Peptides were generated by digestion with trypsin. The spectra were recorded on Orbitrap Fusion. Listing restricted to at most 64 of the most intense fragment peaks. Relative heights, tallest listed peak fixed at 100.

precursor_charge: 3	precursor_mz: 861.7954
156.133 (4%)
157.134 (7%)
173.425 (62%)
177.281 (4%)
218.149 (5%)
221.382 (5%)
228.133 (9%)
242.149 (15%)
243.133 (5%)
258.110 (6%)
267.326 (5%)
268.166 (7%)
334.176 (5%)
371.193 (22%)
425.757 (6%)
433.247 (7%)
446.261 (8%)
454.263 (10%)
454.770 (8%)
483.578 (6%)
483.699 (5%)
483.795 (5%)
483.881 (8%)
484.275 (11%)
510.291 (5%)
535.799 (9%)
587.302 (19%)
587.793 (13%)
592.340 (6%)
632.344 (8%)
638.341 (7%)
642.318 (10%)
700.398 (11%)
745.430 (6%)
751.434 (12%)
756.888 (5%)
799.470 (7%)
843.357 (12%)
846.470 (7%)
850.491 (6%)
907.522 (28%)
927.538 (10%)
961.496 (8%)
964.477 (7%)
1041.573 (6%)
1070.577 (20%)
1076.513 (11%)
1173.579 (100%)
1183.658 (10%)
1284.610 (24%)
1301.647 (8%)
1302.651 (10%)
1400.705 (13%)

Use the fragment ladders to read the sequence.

The precursor, m/z 861.7954 with charge state 3+, has neutral mass 2582.364 Da.

Take water plus a proton (19.018) as the start and read the y series from the C-terminus:
y2 218.149: +199.131 = tentatively A + K, order unknown
y4 446.261: +228.112 = tentatively D + L/I, or E + V, or M + P, order unknown
y5 632.344: +186.083 = W
y6 745.430: +113.086 = L/I
y7 846.470: +101.040 = T
y8 961.496: +115.026 = D
y9 1076.513: +115.017 = D
y10 1173.579: +97.066 = P
y11 1301.647: +128.068 = Q
y12 1400.705: +99.058 = V
Beyond the last y ion, up to the whole peptide (MH+): 1182.67 = a stretch of undetermined residues

In the b series, reading runs from the N-terminus and begins at a proton (1.007):
b2 242.149: +241.142 = tentatively L/I + Q, order unknown
b3 371.193: +129.044 = E
b4 484.275: +113.082 = L/I
b6 638.341: +154.066 = tentatively G + P, order unknown
b7 751.434: +113.093 = L/I
b8 850.491: +99.057 = V
b9 907.522: +57.031 = G
b10 1070.577: +163.055 = Y
b11 1183.658: +113.081 = L/I

These singly charged ions give only part of the sequence: [gap 241.142]EL[gap 154.066]LVGYLVQPDDTLW[gap 228.112][gap 199.131]. Leu and Ile weigh the same, so both are written L.

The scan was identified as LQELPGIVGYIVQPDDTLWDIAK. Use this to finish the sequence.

Gap 241.142 -> LQ (241.143)
Gap 154.066 -> PG (154.074)
Gap 228.112 -> DI (228.111)
Gap 199.131 -> AK (199.132)
Whole peptide: calculated 2582.363 Da, measured 2582.364.

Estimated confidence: 99%
What each peak is:
218.15  y2
228.13  internal-VQ
242.15  b2
243.13  internal-EL
258.11  internal-QE
268.17  internal-LPG
334.18  internal-GYI
371.19  b3
446.26  y4
484.28  b4
587.30  y10^2
632.34  y5
638.34  b6
642.32  y11-H2O^2
745.43  y6
751.43  b7
846.47  y7
850.49  b8
907.52  b9
961.50  y8
1070.58  b10
1076.51  y9
1173.58  y10
1183.66  b11
1284.61  y11-NH3
1301.65  y11
1302.65  y11 isotope
1400.71  y12